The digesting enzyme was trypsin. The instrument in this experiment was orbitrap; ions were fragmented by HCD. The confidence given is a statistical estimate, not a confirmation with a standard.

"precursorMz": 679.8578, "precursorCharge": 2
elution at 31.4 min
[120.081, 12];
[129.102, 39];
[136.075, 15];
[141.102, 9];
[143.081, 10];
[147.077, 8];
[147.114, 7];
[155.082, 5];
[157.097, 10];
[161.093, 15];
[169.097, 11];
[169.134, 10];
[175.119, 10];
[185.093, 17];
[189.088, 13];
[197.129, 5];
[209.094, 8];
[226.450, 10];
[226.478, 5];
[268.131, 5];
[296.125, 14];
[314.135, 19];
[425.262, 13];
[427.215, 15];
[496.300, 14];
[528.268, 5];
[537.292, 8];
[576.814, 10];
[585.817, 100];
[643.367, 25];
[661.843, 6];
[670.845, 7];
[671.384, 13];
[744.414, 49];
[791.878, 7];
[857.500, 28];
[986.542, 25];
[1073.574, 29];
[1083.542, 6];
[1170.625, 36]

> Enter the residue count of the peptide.
12 amino acid residues.

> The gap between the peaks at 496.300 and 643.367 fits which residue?
The two peaks differ by 147.067; this matches phenylalanine (F), residue mass 147.068.

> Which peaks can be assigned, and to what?
imm(F) at 120.081, internal PS-CO at 157.097, a2 at 161.093, y1 at 175.119, internal PS at 185.093, b2 at 189.088, b3-H2O at 268.131, internal PSE-H2O at 296.125, internal PSE at 314.135, y3 at 425.262, y4 at 496.300, internal PSELT at 528.268, y9²⁺ at 537.292, y10-H2O²⁺ at 576.814, y10²⁺ at 585.817, y5 at 643.367, p-H2O²⁺ at 670.845, y6 at 744.414, y7 at 857.500, y8 at 986.542, y9 at 1073.574, y10 at 1170.625

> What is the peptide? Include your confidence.
STPSELTFAHLR (prob. 99%)

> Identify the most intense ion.
The identity of the m/z 585.817 peak is y10²⁺: the last 10 residues (PSELTFAHLR), charge 2+.